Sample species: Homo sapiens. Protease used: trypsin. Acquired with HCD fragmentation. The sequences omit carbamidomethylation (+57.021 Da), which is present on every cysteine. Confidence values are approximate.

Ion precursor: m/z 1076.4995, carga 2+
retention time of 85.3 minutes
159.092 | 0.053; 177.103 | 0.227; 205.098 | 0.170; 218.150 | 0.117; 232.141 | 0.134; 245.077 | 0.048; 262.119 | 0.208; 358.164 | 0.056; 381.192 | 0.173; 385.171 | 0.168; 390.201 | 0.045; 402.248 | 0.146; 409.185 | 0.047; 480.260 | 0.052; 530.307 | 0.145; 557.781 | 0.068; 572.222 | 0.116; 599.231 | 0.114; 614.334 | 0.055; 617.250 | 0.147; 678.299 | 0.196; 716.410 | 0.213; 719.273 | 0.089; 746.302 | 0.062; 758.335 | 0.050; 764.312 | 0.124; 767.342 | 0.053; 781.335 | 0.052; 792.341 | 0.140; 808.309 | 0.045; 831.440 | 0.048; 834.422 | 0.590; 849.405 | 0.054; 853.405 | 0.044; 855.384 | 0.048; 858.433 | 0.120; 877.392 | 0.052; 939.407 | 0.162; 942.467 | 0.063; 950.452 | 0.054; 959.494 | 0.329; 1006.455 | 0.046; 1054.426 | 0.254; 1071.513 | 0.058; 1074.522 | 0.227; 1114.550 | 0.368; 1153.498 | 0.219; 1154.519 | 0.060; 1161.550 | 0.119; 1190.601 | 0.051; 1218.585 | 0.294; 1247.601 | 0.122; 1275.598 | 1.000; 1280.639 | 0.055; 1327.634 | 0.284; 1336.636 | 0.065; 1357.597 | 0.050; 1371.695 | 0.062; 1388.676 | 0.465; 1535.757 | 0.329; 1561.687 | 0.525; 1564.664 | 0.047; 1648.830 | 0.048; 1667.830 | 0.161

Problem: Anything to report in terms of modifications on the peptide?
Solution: Yes, the peptide bears deamidation on N12.

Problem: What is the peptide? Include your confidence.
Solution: GSDDELFLGGSN[Deamidated]QDSVQGLGR
Certainty: near certain, 98%

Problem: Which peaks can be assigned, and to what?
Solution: 232.14 (y2), 402.25 (y4), 530.31 (y5), 716.41 (y7), 831.44 (y8), 959.49 (y9), 1074.52 (y10), 1161.55 (y11), 1218.59 (y12), 1275.60 (y13), 1388.68 (y14), 1535.76 (y15), 1648.83 (y16), 617.25 (b6), 764.31 (b7), 877.39 (b8), 942.47 (y9-NH3), 599.23 (b6-H2O), 746.30 (b7-H2O), 849.41 (a8), 245.08 (int DE), 358.16 (int DEL), 390.20 (int ELF)